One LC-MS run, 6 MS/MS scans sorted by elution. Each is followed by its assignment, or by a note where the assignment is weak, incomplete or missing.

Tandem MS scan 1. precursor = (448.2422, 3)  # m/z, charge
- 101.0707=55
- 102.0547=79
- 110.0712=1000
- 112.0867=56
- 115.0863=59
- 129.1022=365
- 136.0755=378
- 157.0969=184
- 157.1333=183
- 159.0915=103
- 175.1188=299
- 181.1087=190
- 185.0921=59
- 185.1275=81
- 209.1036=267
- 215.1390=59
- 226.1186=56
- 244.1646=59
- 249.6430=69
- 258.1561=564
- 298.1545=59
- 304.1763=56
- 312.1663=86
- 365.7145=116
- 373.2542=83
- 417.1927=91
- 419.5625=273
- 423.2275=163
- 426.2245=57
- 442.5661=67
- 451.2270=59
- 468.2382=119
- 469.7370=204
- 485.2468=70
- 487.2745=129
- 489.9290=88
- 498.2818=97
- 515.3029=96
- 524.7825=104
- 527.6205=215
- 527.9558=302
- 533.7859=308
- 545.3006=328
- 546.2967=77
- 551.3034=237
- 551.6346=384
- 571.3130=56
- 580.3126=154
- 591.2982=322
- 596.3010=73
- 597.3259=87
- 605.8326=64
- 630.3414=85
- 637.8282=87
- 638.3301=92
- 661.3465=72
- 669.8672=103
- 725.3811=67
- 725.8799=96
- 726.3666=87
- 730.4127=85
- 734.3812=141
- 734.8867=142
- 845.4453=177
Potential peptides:
1. SPWKNGKGDVVR (85%)
Formula: C59H95N19O17
Precursor error: -7.9 ppm
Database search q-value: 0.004
Protein: alpha-L-fucosidase (Amuc_0392, B2UNB9)
Organism: Akkermansia muciniphila
Order not fixed by the main ion series: S1-P2, W3-N5, G6-K7, G8-D9
Marked peaks:
- 101.0707=55 [?]
- 102.0547=79 [?]
- 110.0712=1000 [?]
- 112.0867=56 [immonium R-17]
- 115.0863=59 [?]
- 129.1022=365 [?]
- 136.0755=378 [?]
- 157.0969=184 [a2]
- 157.1333=183 [?]
- 159.0915=103 [immonium W]
- 175.1188=299 [y1]
- 181.1087=190 [?]
- 185.0921=59 [b2]
- 185.1275=81 [?]
- 209.1036=267 [?]
- 215.1390=59 [?]
- 226.1186=56 [?]
- 244.1646=59 [?]
- 249.6430=69 [?]
- 258.1561=564 [?]
- 298.1545=59 [b5-18(2+)]
- 304.1763=56 [?]
- 312.1663=86 [?]
- 365.7145=116 [y7(2+)]
- 373.2542=83 [y3]
- 417.1927=91 [?]
- 419.5625=273 [?]
- 423.2275=163 [?]
- 426.2245=57 [?]
- 442.5661=67 [parent-17(3+)]
- 451.2270=59 [?]
- 468.2382=119 [?]
- 469.7370=204 [?]
- 485.2468=70 [?]
- 487.2745=129 [?]
- 489.9290=88 [?]
- 498.2818=97 [?]
- 515.3029=96 [?]
- 524.7825=104 [?]
- 527.6205=215 [?]
- 527.9558=302 [?]
- 533.7859=308 [?]
- 545.3006=328 [y5]
- 546.2967=77 [?]
- 551.3034=237 [?]
- 551.6346=384 [?]
- 571.3130=56 [y10-17(2+)]
- 580.3126=154 [?]
- 591.2982=322 [?]
- 596.3010=73 [?]
- 597.3259=87 [?]
- 605.8326=64 [?]
- 630.3414=85 [?]
- 637.8282=87 [?]
- 638.3301=92 [?]
- 661.3465=72 [?]
- 669.8672=103 [?]
- 725.3811=67 [?]
- 725.8799=96 [?]
- 726.3666=87 [?]
- 730.4127=85 [y7]
- 734.3812=141 [?]
- 734.8867=142 [?]
- 845.4453=177 [?]

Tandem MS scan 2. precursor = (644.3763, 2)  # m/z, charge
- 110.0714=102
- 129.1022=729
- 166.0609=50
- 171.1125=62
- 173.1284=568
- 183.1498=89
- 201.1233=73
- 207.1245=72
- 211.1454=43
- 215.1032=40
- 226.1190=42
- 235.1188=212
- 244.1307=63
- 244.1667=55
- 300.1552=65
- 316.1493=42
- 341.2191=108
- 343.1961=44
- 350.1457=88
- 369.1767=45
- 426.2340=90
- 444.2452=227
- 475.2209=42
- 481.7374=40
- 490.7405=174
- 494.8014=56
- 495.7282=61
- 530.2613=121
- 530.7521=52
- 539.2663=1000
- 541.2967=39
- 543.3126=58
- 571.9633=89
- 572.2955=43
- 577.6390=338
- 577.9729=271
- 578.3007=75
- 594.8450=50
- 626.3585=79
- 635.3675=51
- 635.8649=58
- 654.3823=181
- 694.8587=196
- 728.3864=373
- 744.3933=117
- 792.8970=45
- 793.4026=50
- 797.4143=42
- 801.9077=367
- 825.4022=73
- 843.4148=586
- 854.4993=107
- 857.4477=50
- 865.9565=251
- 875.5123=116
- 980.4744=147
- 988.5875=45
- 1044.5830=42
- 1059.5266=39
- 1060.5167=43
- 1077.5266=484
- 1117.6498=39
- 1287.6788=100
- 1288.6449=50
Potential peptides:
1. VAELFEARKPK (90%)
Formula: C59H98N16O16
Precursor error: +2.6 ppm
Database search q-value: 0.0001
Protein: DNA-directed RNA polymerase subunit beta' (rpoC, B2UQY1)
Organism: Akkermansia muciniphila
Order not fixed by the main ion series: F5-K9, P10-K11
Marked peaks:
- 110.0714=102 [?]
- 129.1022=729 [y1-18]
- 166.0609=50 [?]
- 171.1125=62 [b2]
- 173.1284=568 [?]
- 183.1498=89 [?]
- 201.1233=73 [?]
- 207.1245=72 [?]
- 211.1454=43 [?]
- 215.1032=40 [?]
- 226.1190=42 [?]
- 235.1188=212 [?]
- 244.1307=63 [?]
- 244.1667=55 [y2]
- 300.1552=65 [b3]
- 316.1493=42 [?]
- 341.2191=108 [?]
- 343.1961=44 [?]
- 350.1457=88 [?]
- 369.1767=45 [?]
- 426.2340=90 [?]
- 444.2452=227 [?]
- 475.2209=42 [?]
- 481.7374=40 [?]
- 490.7405=174 [?]
- 494.8014=56 [y8(2+)]
- 495.7282=61 [?]
- 530.2613=121 [?]
- 530.7521=52 [?]
- 539.2663=1000 [?]
- 541.2967=39 [?]
- 543.3126=58 [?]
- 571.9633=89 [?]
- 572.2955=43 [?]
- 577.6390=338 [?]
- 577.9729=271 [?]
- 578.3007=75 [?]
- 594.8450=50 [y10(2+)]
- 626.3585=79 [?]
- 635.3675=51 [parent-18(2+)]
- 635.8649=58 [parent-17(2+)]
- 654.3823=181 [?]
- 694.8587=196 [?]
- 728.3864=373 [?]
- 744.3933=117 [?]
- 792.8970=45 [?]
- 793.4026=50 [?]
- 797.4143=42 [?]
- 801.9077=367 [?]
- 825.4022=73 [?]
- 843.4148=586 [?]
- 854.4993=107 [?]
- 857.4477=50 [?]
- 865.9565=251 [?]
- 875.5123=116 [y7]
- 980.4744=147 [?]
- 988.5875=45 [y8]
- 1044.5830=42 [b9]
- 1059.5266=39 [?]
- 1060.5167=43 [?]
- 1077.5266=484 [?]
- 1117.6498=39 [y9]
- 1287.6788=100 [?]
- 1288.6449=50 [?]

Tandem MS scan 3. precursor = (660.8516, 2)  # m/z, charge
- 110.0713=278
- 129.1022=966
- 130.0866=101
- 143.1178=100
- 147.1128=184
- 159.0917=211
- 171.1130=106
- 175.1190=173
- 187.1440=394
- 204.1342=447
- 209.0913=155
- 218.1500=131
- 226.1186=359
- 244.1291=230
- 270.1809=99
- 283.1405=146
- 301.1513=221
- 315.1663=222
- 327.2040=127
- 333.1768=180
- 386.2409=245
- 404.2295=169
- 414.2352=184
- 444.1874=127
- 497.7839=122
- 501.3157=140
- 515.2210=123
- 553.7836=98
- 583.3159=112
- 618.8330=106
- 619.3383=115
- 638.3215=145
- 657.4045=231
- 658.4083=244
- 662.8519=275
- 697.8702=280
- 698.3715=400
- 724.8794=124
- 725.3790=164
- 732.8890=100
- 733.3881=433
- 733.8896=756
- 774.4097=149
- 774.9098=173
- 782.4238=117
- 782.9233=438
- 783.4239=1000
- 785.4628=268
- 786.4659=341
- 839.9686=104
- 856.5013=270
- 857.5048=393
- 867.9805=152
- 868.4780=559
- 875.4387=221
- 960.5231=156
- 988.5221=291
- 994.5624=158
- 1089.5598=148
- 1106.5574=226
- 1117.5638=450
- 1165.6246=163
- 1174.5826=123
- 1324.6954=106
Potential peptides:
1. TIQDRNFIEGK (98%)
Formula: C57H93N17O19
Precursor error: +4.0 ppm
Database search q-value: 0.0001
Protein: Ribosomal protein uS12 methylthiotransferase RimO (rimO, B2ULZ9)
Organism: Akkermansia muciniphila
Order not fixed by the main ion series: T1-I2, Q3-F7
Marked peaks:
- 110.0713=278 [?]
- 129.1022=966 [y1-18]
- 130.0866=101 [y1-17]
- 143.1178=100 [?]
- 147.1128=184 [y1]
- 159.0917=211 [?]
- 171.1130=106 [?]
- 175.1190=173 [?]
- 187.1440=394 [a2]
- 204.1342=447 [y2]
- 209.0913=155 [?]
- 218.1500=131 [?]
- 226.1186=359 [?]
- 244.1291=230 [?]
- 270.1809=99 [?]
- 283.1405=146 [?]
- 301.1513=221 [?]
- 315.1663=222 [y3-18]
- 327.2040=127 [?]
- 333.1768=180 [y3]
- 386.2409=245 [?]
- 404.2295=169 [?]
- 414.2352=184 [?]
- 444.1874=127 [?]
- 497.7839=122 [?]
- 501.3157=140 [?]
- 515.2210=123 [?]
- 553.7836=98 [y9(2+)]
- 583.3159=112 [?]
- 618.8330=106 [?]
- 619.3383=115 [?]
- 638.3215=145 [?]
- 657.4045=231 [?]
- 658.4083=244 [?]
- 662.8519=275 [?]
- 697.8702=280 [?]
- 698.3715=400 [?]
- 724.8794=124 [?]
- 725.3790=164 [?]
- 732.8890=100 [?]
- 733.3881=433 [?]
- 733.8896=756 [?]
- 774.4097=149 [?]
- 774.9098=173 [?]
- 782.4238=117 [?]
- 782.9233=438 [?]
- 783.4239=1000 [?]
- 785.4628=268 [?]
- 786.4659=341 [?]
- 839.9686=104 [?]
- 856.5013=270 [?]
- 857.5048=393 [?]
- 867.9805=152 [?]
- 868.4780=559 [?]
- 875.4387=221 [b7]
- 960.5231=156 [a8]
- 988.5221=291 [b8]
- 994.5624=158 [?]
- 1089.5598=148 [?]
- 1106.5574=226 [y9]
- 1117.5638=450 [b9]
- 1165.6246=163 [?]
- 1174.5826=123 [b10]
- 1324.6954=106 [?]
Probably mixed in: DKGIVAASAGNHAQGVALAAR/3 at m/z 659.69, with y1 175.1190, b2 244.1291, b3 301.1513, b4 414.2352, y5 501.3157, y7 657.4045, y8 785.4628, y9 856.5013

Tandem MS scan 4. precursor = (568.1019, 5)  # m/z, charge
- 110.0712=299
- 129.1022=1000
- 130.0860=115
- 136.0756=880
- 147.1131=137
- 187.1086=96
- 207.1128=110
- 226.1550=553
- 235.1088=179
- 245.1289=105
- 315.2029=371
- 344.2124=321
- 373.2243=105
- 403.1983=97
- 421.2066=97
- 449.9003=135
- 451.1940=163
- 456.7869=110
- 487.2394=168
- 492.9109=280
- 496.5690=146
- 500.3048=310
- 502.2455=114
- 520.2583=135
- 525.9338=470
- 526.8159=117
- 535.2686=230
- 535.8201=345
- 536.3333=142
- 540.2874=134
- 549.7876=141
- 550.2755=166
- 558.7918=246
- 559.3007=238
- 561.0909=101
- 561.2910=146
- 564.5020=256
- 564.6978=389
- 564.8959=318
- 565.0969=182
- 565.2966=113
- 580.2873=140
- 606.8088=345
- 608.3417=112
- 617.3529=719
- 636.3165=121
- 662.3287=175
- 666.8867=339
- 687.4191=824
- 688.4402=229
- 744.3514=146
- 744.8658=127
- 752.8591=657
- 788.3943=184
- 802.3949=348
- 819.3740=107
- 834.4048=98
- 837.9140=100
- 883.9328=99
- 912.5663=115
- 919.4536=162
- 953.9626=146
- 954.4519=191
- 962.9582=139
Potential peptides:
1. QDRENGRIKDYEVYASPKPFKPAK (90%)
Formula: C127H198N36O38
Precursor error: +2.2 ppm
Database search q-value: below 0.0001
Protein: Beta-galactosidase (Amuc_1686, B2UM60)
Organism: Akkermansia muciniphila
Order not fixed by the main ion series: Q1-D10, Y11-E12, P17-K18, P19-K21, P22-A23
Marked peaks:
- 110.0712=299 [?]
- 129.1022=1000 [y1-18]
- 130.0860=115 [y1-17]
- 136.0756=880 [immonium Y]
- 147.1131=137 [y1]
- 187.1086=96 [?]
- 207.1128=110 [int(YA-28)]
- 226.1550=553 [int(PK)]
- 235.1088=179 [int(YA)]
- 245.1289=105 [int(PF)]
- 315.2029=371 [y3]
- 344.2124=321 [y6(2+)]
- 373.2243=105 [int(KPF)]
- 403.1983=97 [?]
- 421.2066=97 [int(VYAS)]
- 449.9003=135 [?]
- 451.1940=163 [?]
- 456.7869=110 [y8(2+)]
- 487.2394=168 [?]
- 492.9109=280 [?]
- 496.5690=146 [?]
- 500.3048=310 [y9(2+)]
- 502.2455=114 [b12(3+)]
- 520.2583=135 [?]
- 525.9338=470 [?]
- 526.8159=117 [y10-18(2+)]
- 535.2686=230 [b13(3+)]
- 535.8201=345 [y10(2+)]
- 536.3333=142 [?]
- 540.2874=134 [b9-18(2+)]
- 549.7876=141 [?]
- 550.2755=166 [?]
- 558.7918=246 [?]
- 559.3007=238 [?]
- 561.0909=101 [?]
- 561.2910=146 [?]
- 564.5020=256 [parent-18(5+)]
- 564.6978=389 [parent-17(5+)]
- 564.8959=318 [parent-17(5+) 13C]
- 565.0969=182 [parent-17(5+) 13C2]
- 565.2966=113 [parent-17(5+) 13C3]
- 580.2873=140 [?]
- 606.8088=345 [b10(2+)]
- 608.3417=112 [y11-18(2+)]
- 617.3529=719 [y11(2+)]
- 636.3165=121 [?]
- 662.3287=175 [?]
- 666.8867=339 [y12(2+)]
- 687.4191=824 [y6]
- 688.4402=229 [?]
- 744.3514=146 [b12-17(2+)]
- 744.8658=127 [?]
- 752.8591=657 [b12(2+)]
- 788.3943=184 [?]
- 802.3949=348 [b13(2+)]
- 819.3740=107 [?]
- 834.4048=98 [?]
- 837.9140=100 [?]
- 883.9328=99 [b14(2+)]
- 912.5663=115 [y8]
- 919.4536=162 [b15(2+)]
- 953.9626=146 [b16-18(2+)]
- 954.4519=191 [b16-17(2+)]
- 962.9582=139 [b16(2+)]

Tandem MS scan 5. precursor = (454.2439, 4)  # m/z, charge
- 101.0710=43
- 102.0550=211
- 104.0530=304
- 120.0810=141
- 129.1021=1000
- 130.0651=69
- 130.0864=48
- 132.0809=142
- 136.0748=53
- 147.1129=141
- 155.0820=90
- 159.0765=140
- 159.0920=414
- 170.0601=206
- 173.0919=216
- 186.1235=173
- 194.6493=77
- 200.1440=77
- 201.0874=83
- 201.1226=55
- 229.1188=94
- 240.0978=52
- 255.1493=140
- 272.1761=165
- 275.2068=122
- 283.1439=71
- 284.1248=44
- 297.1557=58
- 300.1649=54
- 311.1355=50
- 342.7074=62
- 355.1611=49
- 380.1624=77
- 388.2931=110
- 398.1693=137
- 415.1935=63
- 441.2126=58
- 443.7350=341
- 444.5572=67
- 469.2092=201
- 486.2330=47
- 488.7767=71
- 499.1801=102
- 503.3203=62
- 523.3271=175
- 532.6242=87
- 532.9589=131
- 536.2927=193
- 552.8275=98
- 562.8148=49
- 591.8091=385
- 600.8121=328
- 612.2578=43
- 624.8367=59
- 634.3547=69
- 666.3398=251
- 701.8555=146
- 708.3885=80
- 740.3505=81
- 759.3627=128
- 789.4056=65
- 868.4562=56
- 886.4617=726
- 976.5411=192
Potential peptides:
1. AEQAFYKPGEAVTFKK (90%)
Formula: C85H128N20O24
Precursor error: +3.0 ppm
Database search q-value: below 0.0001
Protein: Lipoprotein (Amuc_1622, B2ULZ8)
Organism: Akkermansia muciniphila
Order not fixed by the main ion series: A1-E2, Q3-F5, P8-V12, T13-F14
Marked peaks:
- 101.0710=43 [immonium Q]
- 102.0550=211 [immonium E]
- 104.0530=304 [?]
- 120.0810=141 [immonium F]
- 129.1021=1000 [y1-18]
- 130.0651=69 [?]
- 130.0864=48 [y1-17]
- 132.0809=142 [?]
- 136.0748=53 [immonium Y]
- 147.1129=141 [y1]
- 155.0820=90 [?]
- 159.0765=140 [?]
- 159.0920=414 [?]
- 170.0601=206 [?]
- 173.0919=216 [a2]
- 186.1235=173 [?]
- 194.6493=77 [?]
- 200.1440=77 [?]
- 201.0874=83 [b2]
- 201.1226=55 [?]
- 229.1188=94 [?]
- 240.0978=52 [?]
- 255.1493=140 [?]
- 272.1761=165 [?]
- 275.2068=122 [y2]
- 283.1439=71 [?]
- 284.1248=44 [?]
- 297.1557=58 [?]
- 300.1649=54 [?]
- 311.1355=50 [b3-18]
- 342.7074=62 [?]
- 355.1611=49 [?]
- 380.1624=77 [?]
- 388.2931=110 [?]
- 398.1693=137 [?]
- 415.1935=63 [?]
- 441.2126=58 [?]
- 443.7350=341 [?]
- 444.5572=67 [?]
- 469.2092=201 [?]
- 486.2330=47 [?]
- 488.7767=71 [y9(2+)]
- 499.1801=102 [?]
- 503.3203=62 [?]
- 523.3271=175 [y4]
- 532.6242=87 [?]
- 532.9589=131 [?]
- 536.2927=193 [?]
- 552.8275=98 [y10(2+)]
- 562.8148=49 [?]
- 591.8091=385 [?]
- 600.8121=328 [?]
- 612.2578=43 [?]
- 624.8367=59 [?]
- 634.3547=69 [y11(2+)]
- 666.3398=251 [?]
- 701.8555=146 [?]
- 708.3885=80 [?]
- 740.3505=81 [?]
- 759.3627=128 [?]
- 789.4056=65 [?]
- 868.4562=56 [?]
- 886.4617=726 [?]
- 976.5411=192 [y9]
Probably mixed in: WLDAMEGKPGNDDLKK/4 at m/z 454.98, with y3 388.2931, b4 486.2330, y4 503.3203, y7 789.4056, y8 886.4617

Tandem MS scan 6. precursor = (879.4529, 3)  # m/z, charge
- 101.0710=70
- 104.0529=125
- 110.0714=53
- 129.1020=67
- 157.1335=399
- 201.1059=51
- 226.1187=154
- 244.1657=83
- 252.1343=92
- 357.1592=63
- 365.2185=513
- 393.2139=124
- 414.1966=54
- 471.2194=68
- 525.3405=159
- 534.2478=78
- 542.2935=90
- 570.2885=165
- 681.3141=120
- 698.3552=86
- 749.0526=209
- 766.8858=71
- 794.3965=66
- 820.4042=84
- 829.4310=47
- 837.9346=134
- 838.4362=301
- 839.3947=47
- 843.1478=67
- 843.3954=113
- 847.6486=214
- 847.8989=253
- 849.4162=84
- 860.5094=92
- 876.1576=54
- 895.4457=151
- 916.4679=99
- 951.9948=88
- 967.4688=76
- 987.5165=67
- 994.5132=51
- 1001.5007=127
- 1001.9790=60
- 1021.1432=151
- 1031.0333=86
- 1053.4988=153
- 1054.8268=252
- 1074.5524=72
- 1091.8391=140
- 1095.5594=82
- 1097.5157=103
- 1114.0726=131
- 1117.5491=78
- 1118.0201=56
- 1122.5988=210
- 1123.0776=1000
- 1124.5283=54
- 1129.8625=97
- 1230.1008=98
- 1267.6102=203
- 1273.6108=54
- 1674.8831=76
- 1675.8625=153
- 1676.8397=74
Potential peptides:
1. (-17.03)-QPAIPSSAAGVPHTSAYSAPHTPLAPK (60%)
Marked peaks:
- 101.0710=70 [immonium Q]
- 104.0529=125 [?]
- 110.0714=53 [immonium H]
- 129.1020=67 [y1-18]
- 157.1335=399 [?]
- 201.1059=51 [?]
- 226.1187=154 [?]
- 244.1657=83 [y2]
- 252.1343=92 [a3]
- 357.1592=63 [?]
- 365.2185=513 [a4]
- 393.2139=124 [b4]
- 414.1966=54 [?]
- 471.2194=68 [?]
- 525.3405=159 [y5]
- 534.2478=78 [?]
- 542.2935=90 [?]
- 570.2885=165 [?]
- 681.3141=120 [?]
- 698.3552=86 [?]
- 749.0526=209 [?]
- 766.8858=71 [?]
- 794.3965=66 [?]
- 820.4042=84 [?]
- 829.4310=47 [?]
- 837.9346=134 [y16(2+)]
- 838.4362=301 [?]
- 839.3947=47 [?]
- 843.1478=67 [?]
- 843.3954=113 [?]
- 847.6486=214 [?]
- 847.8989=253 [?]
- 849.4162=84 [?]
- 860.5094=92 [?]
- 876.1576=54 [?]
- 895.4457=151 [?]
- 916.4679=99 [?]
- 951.9948=88 [?]
- 967.4688=76 [?]
- 987.5165=67 [?]
- 994.5132=51 [?]
- 1001.5007=127 [?]
- 1001.9790=60 [?]
- 1021.1432=151 [?]
- 1031.0333=86 [?]
- 1053.4988=153 [?]
- 1054.8268=252 [?]
- 1074.5524=72 [?]
- 1091.8391=140 [?]
- 1095.5594=82 [?]
- 1097.5157=103 [?]
- 1114.0726=131 [y23-17(2+)]
- 1117.5491=78 [?]
- 1118.0201=56 [?]
- 1122.5988=210 [?]
- 1123.0776=1000 [?]
- 1124.5283=54 [?]
- 1129.8625=97 [?]
- 1230.1008=98 [?]
- 1267.6102=203 [?]
- 1273.6108=54 [?]
- 1674.8831=76 [?]
- 1675.8625=153 [?]
- 1676.8397=74 [?]

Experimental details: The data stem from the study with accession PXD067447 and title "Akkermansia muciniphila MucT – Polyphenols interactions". Material from Akkermansia muciniphila ATCC BAA-835 was analysed. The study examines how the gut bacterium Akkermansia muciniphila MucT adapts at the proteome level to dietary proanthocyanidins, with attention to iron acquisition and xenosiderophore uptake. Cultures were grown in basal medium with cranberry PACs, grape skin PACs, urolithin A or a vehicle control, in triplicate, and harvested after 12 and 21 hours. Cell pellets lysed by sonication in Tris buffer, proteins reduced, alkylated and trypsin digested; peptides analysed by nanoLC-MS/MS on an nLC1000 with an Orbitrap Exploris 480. enzyme=trypsin. For these measurements the instrument was Orbitrap Exploris 480 and fragmentation was done by HCD.